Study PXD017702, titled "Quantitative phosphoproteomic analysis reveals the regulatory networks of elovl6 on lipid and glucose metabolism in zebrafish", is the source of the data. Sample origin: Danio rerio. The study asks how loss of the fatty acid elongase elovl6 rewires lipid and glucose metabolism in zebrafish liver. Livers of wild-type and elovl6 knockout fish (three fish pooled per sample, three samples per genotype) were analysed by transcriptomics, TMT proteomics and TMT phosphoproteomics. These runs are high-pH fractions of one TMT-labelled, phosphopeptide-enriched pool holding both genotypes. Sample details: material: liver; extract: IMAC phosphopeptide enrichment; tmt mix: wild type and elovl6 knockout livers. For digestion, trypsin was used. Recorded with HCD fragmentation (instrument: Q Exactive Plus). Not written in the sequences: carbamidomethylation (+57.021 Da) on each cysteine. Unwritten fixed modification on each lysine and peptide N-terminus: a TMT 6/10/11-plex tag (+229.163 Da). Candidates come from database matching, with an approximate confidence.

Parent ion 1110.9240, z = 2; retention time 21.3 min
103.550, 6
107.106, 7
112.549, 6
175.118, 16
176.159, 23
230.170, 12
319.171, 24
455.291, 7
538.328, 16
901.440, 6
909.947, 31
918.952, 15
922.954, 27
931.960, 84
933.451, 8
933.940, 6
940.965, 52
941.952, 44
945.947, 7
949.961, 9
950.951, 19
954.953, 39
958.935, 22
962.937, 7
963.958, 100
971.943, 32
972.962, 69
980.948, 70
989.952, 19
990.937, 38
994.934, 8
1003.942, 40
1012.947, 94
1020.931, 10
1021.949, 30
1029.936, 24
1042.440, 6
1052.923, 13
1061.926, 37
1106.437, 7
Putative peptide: no confident match
Neutral mass: 2219.833 Da